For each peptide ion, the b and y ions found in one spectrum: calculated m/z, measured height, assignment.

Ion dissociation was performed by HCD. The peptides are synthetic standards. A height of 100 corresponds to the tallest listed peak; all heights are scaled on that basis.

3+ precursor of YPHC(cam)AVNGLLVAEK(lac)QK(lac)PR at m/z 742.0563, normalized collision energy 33
  175.119 100 y1
  1000.542 29 y7
  929.505 24 y6
  272.172 21 y2
  472.288 15 y3
  1099.611 15 y8
  800.462 14 y5
  600.346 14 y4
  976.999 11 b16++
  279.610 8 b4++

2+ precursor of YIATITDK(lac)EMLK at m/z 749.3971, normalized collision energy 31
  277.155 100 b2
  936.471 71 y7
  1221.640 66 y10
  1150.602 35 y9
  1049.555 33 y8
  348.192 20 b3
  147.113 20 y1
  520.280 18 y4
  720.396 18 y5
  525.281 12 y8++
  835.423 11 y6
  260.197 10 y2
  391.237 9 y3
  449.239 9 b4
  778.398 4 b7
  1334.724 4 y11
  663.371 3 b6
  489.761 3 b8++
  676.344 2 b11++
  667.865 2 y11++

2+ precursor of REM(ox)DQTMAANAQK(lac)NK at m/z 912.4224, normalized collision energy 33
  1363.573 100 b12
  261.156 100 y2
  461.272 98 y3
  1235.514 65 b11
  548.213 52 b4
  1276.631 51 y11
  1164.477 47 b10
  618.261 41 b11++
  660.367 40 y5
  979.397 38 b8
  147.113 37 y1
  1563.689 36 b13
  589.330 34 y4
  774.410 34 y6
  908.360 30 b7
  525.721 30 b9++
  490.202 29 b8++
  1050.434 27 b9
  916.485 23 y8

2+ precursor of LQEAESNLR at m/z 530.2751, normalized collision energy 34
  489.278 100 y4
  818.400 73 y7
  242.150 38 b2
  689.358 26 y6
  175.119 23 y1
  618.321 10 y5
  946.459 5 y8
  473.733 4 y8++
  288.203 3 y2
  658.304 3 b6
  371.193 2 b3
  245.143 2 y4++
  345.182 2 y6++